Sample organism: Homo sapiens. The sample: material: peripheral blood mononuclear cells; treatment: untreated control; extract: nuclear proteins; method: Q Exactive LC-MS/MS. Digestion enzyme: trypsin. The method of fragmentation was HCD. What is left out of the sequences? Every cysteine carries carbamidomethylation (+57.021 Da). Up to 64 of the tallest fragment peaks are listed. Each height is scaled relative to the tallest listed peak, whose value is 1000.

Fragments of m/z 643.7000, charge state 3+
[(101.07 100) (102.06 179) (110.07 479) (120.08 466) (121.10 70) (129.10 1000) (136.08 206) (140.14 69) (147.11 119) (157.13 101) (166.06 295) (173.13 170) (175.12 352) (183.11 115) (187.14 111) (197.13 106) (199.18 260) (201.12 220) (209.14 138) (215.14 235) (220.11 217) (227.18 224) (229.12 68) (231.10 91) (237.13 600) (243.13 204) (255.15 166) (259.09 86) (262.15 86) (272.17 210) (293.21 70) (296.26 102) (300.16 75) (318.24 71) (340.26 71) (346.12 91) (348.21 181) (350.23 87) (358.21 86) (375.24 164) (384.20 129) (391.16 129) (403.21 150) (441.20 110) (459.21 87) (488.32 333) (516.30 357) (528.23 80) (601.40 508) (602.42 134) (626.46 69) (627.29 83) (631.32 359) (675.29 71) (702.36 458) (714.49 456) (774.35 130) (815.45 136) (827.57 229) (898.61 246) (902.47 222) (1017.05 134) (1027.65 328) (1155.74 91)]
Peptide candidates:
1. VHFDQFKEALILILSR (0.90)
Modifications: none; Chemical formula: C91H145N23O23; Monoisotopic mass: 1928.0884 Da; Error: -5.3 ppm; Matched intensity: 40%; Bonds covered: 12 of 15; Stretches of unproven order: V1-H2, D4-Q5, F6-K7
Fragment ions:
175.12 y1+
262.15 y2+
375.24 y3+
488.32 y4+
601.40 y5+
714.49 y6+
827.57 y7+
898.61 y8+
1027.65 y9+
237.13 b2+
384.20 b3+
627.29 b5+
358.21 y3-NH3+
209.14 a2+
340.26 internal LIL
391.16 internal FDQ
101.07 imm. Q
102.06 imm. E
110.07 imm. H
120.08 imm. F
Probable co-eluting peptide: IEESITEDLSLADLMPR, 3+, precursor 644.66. Ions: b2+ 243.13, y2+ 272.17, y3+ 403.21, b4+ 459.21, y5+ 631.32, y6+ 702.36, y7+ 815.45, y8+ 902.47